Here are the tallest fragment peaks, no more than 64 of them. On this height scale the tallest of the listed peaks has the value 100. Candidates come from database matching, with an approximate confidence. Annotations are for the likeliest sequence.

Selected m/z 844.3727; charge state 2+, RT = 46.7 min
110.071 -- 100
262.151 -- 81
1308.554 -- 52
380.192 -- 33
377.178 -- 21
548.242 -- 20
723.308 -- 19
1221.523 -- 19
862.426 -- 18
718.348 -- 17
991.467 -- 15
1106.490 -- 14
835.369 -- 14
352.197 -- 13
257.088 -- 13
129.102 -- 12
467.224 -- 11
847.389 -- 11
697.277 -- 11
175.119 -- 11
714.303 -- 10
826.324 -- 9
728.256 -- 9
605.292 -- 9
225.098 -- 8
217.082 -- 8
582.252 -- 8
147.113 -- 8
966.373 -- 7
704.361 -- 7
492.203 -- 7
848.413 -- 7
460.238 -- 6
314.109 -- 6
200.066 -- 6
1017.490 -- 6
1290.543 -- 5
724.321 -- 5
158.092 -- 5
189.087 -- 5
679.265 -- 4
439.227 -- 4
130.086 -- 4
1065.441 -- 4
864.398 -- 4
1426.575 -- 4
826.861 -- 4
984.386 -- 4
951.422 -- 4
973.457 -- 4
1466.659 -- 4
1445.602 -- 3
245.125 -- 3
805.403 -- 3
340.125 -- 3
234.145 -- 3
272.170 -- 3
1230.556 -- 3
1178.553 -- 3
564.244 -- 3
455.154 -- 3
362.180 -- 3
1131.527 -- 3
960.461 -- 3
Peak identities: 110.071 = immonium H, 262.151 = y2, 1308.554 = y12, 380.192 = b3, 377.178 = y3, 723.308 = y13++, 1221.523 = y11, 862.426 = y8, 991.467 = y9, 1106.490 = y10, 835.369 = prec-H2O++, 352.197 = a3, 467.224 = b4, 697.277 = b6, 175.119 = y1, 714.303 = y13-H2O++, 826.324 = b7, 605.292 = y5, 225.098 = int(HS), 582.252 = b5, 966.373 = b9-H2O, 704.361 = y6, 492.203 = y4, 1290.543 = y12-H2O, 158.092 = y1-NH3, 679.265 = b6-H2O, 439.227 = a4, 1065.441 = b10-H2O, 984.386 = b9, 973.457 = y9-H2O, 1445.602 = y13, 245.125 = y2-NH3, 805.403 = y7, 340.125 = int(HSD), 564.244 = b5-H2O, 455.154 = int(HSDD), 362.180 = b3-H2O
ID: (+27.99)-TLHSDDEGTVLDDSR
Conf.: high, 85%
Could also be: something unlisted [very low, 15%]
PTMs: formylation on the N-terminus; Molecular formula: C67H106N20O31; Theoretical neutral mass: 1686.7333 Da; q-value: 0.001; From protein: AH receptor-interacting protein (AIP, O00170); Taxon: Homo sapiens

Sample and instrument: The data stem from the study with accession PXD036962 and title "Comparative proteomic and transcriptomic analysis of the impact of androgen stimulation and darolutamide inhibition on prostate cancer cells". The sample comes from Homo sapiens. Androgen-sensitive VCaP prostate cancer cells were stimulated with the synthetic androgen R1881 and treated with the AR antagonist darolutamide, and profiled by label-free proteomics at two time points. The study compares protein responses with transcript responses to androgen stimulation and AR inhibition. Conditions of this sample: strain: VCaP; material: prostate cancer cell line. Peptides were generated by digestion with trypsin. MS/MS on Q Exactive Plus, fragmentation by HCD.